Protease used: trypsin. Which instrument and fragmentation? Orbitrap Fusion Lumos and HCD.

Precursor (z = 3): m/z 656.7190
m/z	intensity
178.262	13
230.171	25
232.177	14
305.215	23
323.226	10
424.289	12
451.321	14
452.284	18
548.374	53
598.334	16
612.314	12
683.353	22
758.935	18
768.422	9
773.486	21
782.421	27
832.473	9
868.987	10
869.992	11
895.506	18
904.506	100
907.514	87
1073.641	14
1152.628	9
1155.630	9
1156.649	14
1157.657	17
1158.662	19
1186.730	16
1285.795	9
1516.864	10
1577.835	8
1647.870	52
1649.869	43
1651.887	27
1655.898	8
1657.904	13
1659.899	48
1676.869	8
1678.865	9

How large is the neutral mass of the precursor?
Computed: 1967.135 Da. Method: (m/z − 1.00728) × 3.

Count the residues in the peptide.
Residues: 12.

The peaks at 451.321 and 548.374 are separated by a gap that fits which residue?
Subtraction gives 97.053, which matches the residue mass of proline (P) (97.053).

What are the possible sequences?
(tmtpro)-FC(cam)AVISGRPQPK(tmtpro) (confidence 99%)

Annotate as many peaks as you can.
| m/z | ion |
|---|---|
| 305.215 | intact tag |
| 424.289 | a1+ |
| 451.321 | y1+ |
| 452.284 | b1+ |
| 548.374 | y2+ |
| 598.334 | b8++ |
| 612.314 | b2+ |
| 683.353 | b3+ |
| 758.935 | y11++ |
| 773.486 | y4+ |
| 782.421 | b4+ |
| 895.506 | b5+ |
| 1073.641 | y7+ |
| 1186.730 | y8+ |
| 1285.795 | y9+ |
| 1516.864 | y11+ |

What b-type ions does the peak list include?
b1, b2, b3, b4, b5 and b8.

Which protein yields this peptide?
Titin (Ttn, A2ASS6), residues 3264 to 3275.

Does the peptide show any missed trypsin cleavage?
No missed cleavages.